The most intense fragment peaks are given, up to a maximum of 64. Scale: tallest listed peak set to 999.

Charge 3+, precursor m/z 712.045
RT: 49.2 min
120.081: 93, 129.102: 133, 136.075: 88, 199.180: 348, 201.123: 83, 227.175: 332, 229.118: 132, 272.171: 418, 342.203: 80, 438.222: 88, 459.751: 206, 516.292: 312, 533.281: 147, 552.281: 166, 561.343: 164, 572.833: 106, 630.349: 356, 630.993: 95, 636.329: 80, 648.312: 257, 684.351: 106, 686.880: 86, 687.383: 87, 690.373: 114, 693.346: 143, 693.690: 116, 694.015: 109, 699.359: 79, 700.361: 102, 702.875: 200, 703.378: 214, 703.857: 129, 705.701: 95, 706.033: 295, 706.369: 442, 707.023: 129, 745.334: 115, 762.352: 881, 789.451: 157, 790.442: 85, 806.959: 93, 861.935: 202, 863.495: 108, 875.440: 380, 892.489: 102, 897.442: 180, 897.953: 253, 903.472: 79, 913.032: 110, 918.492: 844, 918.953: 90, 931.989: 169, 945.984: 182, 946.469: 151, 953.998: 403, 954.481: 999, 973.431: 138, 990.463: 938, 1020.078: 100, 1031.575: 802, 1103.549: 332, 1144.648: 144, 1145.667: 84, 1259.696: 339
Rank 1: KIYGVEVEIIDINDNFPR
How sure: very strong
Modified residues: none
Molecular formula: C97H152N24O30
Monoisotopic mass: 2133.1106 Da
Explained intensity: 64%
Observed mass: 2133.113 Da
Fragment matches: Imm-F = 120.081, Imm-Y = 136.075, int II-28 = 199.180, int VE-28 = 201.123, int II = 227.175, int VE = 229.118, y2 = 272.171, int VEI = 342.203, y7^2 = 438.222, b8^2 = 459.751, b9^2 = 516.292, y4 = 533.281, y9^2 = 552.281, b5 = 561.343, b10^2 = 572.833, b11^2 = 630.349, y5 = 648.312, precursor-18^3 = 706.033, precursor-17^3 = 706.369, y6-17 = 745.334, y6 = 762.352, b7 = 789.451, y7 = 875.440, b8 = 918.492, b16^2 = 931.989, y8-17 = 973.431, y8 = 990.463, b9 = 1031.575, y9 = 1103.549, b10 = 1144.648, b11 = 1259.696

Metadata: Experimental condition: run type: standard. Note that fragmentation was by HCD. These are synthetic peptides, not a digest.